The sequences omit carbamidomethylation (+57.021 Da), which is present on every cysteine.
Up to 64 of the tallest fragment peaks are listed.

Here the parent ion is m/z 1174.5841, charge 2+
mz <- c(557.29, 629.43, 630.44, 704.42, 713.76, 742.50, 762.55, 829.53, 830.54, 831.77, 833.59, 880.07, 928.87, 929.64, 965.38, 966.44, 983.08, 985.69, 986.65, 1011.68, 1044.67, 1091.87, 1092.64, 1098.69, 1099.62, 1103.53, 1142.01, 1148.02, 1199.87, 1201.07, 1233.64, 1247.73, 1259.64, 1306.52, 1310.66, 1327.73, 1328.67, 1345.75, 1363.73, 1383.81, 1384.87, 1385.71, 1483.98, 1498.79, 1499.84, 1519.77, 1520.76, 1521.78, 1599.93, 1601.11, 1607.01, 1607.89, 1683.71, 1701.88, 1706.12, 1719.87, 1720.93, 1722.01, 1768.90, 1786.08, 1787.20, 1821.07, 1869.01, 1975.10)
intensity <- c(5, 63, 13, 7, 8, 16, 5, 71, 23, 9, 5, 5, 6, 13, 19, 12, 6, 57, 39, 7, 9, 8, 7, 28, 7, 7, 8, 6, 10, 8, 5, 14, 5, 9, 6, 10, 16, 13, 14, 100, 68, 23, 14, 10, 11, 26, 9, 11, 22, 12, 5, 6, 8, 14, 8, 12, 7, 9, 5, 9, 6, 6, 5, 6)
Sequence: NFLSTGETDPSTLGVSLPIDER
Assignment confidence: confident
Chemical formula: C101H162N26O38
Error: -0.3 ppm
Share of listed intensity explained: 73%
From protein: Centrosome and spindle pole associated protein 1 (Cspp1, B2RX88)
Location: 112-133
Precursor neutral mass: 2347.154 Da
Order not shown by the fragments: N1-T5, G6-E7, P10-S11, G14-V15, P18-R22
Explained peaks: {"1383.81": "y13", "829.53": "y7", "1384.87": "y13 isotope", "629.43": "y5", "985.69": "y9", "986.65": "y9 isotope", "1098.69": "y10", "1519.77": "b15", "830.54": "y7 isotope", "1599.93": "y15", "965.38": "b9", "742.50": "y6", "1363.73": "b13", "1701.88": "b17-H2O", "630.44": "y5 isotope", "1345.75": "b13-H2O", "1601.11": "y15 isotope", "1719.87": "b17", "966.44": "b9 isotope", "1499.84": "y14 isotope", "1498.79": "y14", "1199.87": "y11", "1520.76": "b15 isotope", "1786.08": "y17", "1720.93": "b17 isotope", "1099.62": "y10 isotope", "1787.20": "y17 isotope", "1607.89": "b16 isotope", "1869.01": "y18-H2O", "1233.64": "b12-NH3", "1768.90": "y17-NH3", "833.59": "b8-NH3", "1607.01": "b16"}

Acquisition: Sample origin: Mus musculus. Sample details: material: testis; treatment: anti-ASB1 immunoprecipitation; extract: immunoprecipitate, in-gel tryptic digest. Proteins were cut into peptides with trypsin. Tandem mass spectra were obtained on LTQ Orbitrap Velos. Expect fragment mass errors of up to 0.5 m/z.